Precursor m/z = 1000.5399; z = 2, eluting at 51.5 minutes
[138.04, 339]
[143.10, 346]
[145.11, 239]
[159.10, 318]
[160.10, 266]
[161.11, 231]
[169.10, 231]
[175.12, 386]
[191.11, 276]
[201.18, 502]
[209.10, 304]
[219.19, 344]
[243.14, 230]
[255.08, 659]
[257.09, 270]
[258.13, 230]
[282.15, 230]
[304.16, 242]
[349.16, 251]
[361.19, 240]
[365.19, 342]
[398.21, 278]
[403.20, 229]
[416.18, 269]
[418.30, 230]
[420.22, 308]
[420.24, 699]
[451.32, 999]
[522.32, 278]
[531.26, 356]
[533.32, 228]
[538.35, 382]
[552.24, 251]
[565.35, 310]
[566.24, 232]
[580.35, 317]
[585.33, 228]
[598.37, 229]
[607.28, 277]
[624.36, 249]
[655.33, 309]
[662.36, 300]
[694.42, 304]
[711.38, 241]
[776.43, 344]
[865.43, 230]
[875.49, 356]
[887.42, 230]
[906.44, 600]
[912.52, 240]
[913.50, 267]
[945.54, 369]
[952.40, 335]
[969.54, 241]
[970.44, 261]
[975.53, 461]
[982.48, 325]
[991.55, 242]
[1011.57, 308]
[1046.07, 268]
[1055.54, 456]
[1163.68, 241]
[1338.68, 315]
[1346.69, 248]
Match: [+304.2054]-DIEGLINELNPAIER
Estimated confidence: 99%
Modified residues: an iTRAQ 8-plex tag on the N-terminus | Backbone bonds with an ion: 7 of 14 | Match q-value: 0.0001 | Observed mass: 1999.065 Da | Order not shown by the fragments: G4-I6, N7-N10, P11-I13
Labelled peaks: y_1 +R at 175.12 | y_2 +E at 304.16 | y_5 +PAI at 585.33 | y_9 at 1055.54 | b_1 +[+304.2054]-D at 420.24 | b_2 +I at 533.32 | b_3 +E at 662.36 | b_6 +GLI at 945.54 | y_7-17(2+) at 398.21 | prec-18(2+) at 991.55

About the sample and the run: The origin of the sample is Arachis hypogaea. Conditions of this sample: run type: fraction series; material: shell; extract: high-pH reversed-phase peptide fraction; itraq channels: mixed treatment conditions. Digestion protease: trypsin. The instrument was TripleTOF 5600.